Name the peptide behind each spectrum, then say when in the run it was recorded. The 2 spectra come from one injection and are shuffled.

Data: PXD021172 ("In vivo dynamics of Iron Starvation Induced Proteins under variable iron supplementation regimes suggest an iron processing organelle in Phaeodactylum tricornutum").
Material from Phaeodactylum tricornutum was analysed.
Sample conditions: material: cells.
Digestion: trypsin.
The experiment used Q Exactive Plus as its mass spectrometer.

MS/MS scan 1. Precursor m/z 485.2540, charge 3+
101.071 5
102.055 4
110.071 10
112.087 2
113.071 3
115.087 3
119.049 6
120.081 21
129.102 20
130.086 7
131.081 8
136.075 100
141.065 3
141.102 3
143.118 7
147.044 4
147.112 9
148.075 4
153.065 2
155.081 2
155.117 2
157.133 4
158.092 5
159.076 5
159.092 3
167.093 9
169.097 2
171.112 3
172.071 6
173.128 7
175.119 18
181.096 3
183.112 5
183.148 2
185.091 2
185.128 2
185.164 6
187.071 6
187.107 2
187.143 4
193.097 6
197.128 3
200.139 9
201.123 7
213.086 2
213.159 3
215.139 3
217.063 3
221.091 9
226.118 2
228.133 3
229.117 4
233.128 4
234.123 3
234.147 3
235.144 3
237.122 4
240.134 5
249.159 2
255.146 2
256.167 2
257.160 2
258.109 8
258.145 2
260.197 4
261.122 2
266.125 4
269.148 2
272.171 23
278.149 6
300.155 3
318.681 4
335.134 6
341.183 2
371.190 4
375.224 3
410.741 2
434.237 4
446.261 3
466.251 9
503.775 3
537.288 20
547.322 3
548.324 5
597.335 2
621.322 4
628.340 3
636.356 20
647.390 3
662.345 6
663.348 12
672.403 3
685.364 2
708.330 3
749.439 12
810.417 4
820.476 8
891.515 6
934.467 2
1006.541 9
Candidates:
1) YGNIDAALVAH(+57.02)PR: 90%
Fragment matches: 110.071 imm H; 112.087 imm R-NH3; 136.075 imm Y; 143.118 internal VA-CO; 157.133 internal AL-CO; 158.092 y1-NH3+; 159.076 internal DA-CO; 171.112 internal VA; 172.071 internal GN; 175.119 y1+; 185.128 internal AL; 185.164 internal LV-CO; 187.071 internal DA; 193.097 a2+; 200.139 internal NI-CO; 201.123 internal ID-CO; 213.159 internal LV; 221.091 b2+; 228.133 internal NI; 229.117 internal ID; 255.146 y2-NH3+; 256.167 internal AAL; 258.109 internal DAA; 266.125 internal AH(+57.02); 269.148 y4++; 272.171 y2+; 300.155 internal IDA; 318.681 y5++; 335.134 b3+; 371.190 internal IDAA; 375.224 y6++; 410.741 y7++; 446.261 y8++; 466.251 y3+; 503.775 y9++; 537.288 y4+; 636.356 y5+; 749.439 y6+; 820.476 y7+; 891.515 y8+; 1006.541 y9+
tR = 32.4 min

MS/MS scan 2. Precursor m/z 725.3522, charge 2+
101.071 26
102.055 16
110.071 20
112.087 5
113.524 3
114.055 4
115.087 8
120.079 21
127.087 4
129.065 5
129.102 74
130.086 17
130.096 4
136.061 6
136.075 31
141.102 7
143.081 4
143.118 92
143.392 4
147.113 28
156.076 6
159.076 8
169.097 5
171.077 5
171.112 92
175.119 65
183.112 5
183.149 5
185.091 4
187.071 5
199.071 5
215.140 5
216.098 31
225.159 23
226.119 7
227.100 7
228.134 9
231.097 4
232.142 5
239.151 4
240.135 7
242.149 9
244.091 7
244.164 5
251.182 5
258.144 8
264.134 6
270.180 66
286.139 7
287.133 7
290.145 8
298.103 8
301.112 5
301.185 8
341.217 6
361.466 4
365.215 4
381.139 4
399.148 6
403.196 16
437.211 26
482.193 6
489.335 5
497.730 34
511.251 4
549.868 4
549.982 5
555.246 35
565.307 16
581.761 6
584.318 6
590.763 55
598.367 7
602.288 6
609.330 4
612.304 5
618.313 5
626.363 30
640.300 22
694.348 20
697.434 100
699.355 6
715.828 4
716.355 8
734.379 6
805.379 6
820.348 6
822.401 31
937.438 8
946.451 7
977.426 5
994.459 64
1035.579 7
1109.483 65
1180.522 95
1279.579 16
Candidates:
1) GLVADGDQEKFDR: 99%
Fragment matches: 101.071 imm Q; 102.055 imm E; 112.087 imm R-NH3; 120.079 imm F; 143.118 a2+; 159.076 internal AD-CO; 171.112 b2+; 175.119 y1+; 187.071 internal AD; 216.098 internal DQ-CO; 240.135 internal EK-H2O; 244.091 internal DQ; 258.144 internal EK; 270.180 b3+; 286.139 internal VAD; 290.145 y2+; 301.112 internal GDQ; 341.217 b4+; 403.196 y6-NH3++; 437.211 y3+; 497.730 y8++; 555.246 y9++; 565.307 y4+; 581.761 y10-H2O++; 590.763 y10++; 640.300 y11++; 694.348 y5+; 716.355 p-H2O++; 805.379 y6-NH3+; 822.401 y6+; 937.438 y7+; 977.426 y8-NH3+; 994.459 y8+; 1109.483 y9+; 1180.522 y10+; 1279.579 y11+
tR = 25.1 min